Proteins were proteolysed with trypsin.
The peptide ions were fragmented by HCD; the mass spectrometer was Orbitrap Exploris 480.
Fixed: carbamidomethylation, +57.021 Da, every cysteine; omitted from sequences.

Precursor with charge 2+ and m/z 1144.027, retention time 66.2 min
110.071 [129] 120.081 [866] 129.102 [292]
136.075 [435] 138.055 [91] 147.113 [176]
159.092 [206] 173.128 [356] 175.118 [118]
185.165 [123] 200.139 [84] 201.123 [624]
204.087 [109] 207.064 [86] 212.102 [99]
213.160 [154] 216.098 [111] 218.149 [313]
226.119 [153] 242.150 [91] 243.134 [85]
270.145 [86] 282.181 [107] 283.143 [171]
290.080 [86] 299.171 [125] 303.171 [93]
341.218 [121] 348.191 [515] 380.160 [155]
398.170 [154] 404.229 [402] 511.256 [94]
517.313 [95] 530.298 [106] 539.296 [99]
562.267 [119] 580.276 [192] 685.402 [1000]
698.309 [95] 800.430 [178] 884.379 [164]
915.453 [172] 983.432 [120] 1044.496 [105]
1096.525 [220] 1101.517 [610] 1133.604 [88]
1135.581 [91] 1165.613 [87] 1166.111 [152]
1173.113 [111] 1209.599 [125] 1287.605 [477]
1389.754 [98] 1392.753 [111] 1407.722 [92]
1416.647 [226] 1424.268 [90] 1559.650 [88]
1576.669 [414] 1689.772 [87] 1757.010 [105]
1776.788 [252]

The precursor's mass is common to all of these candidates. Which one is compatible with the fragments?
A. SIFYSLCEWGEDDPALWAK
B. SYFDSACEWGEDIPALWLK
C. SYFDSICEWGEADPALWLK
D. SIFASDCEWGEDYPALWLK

Final answer: A, SIFYSLCEWGEDDPALWAK. Matched b and y ions stand at 17 for A, 2 for B, 2 for C and 3 for D.

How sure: high
Labelled peaks: 120.081 imm(F), 129.102 y1-H2O, 136.075 imm(Y), 147.113 y1, 159.092 imm(W), 173.128 a2, 200.139 y2-H2O, 201.123 b2, 218.149 y2, 282.181 int PAL, 290.080 int CE, 348.191 b3, 380.160 int FYS-H2O, 398.170 int FYS, 404.229 y3, 511.256 b4, 517.313 y4, 539.296 int PALWA, 580.276 b5-H2O, 685.402 y6, 800.430 y7, 915.453 y8, 1044.496 y9, 1101.517 y10, 1287.605 y11, 1416.647 y12, 1559.650 y13-NH3, 1576.669 y13, 1689.772 y14, 1776.788 y15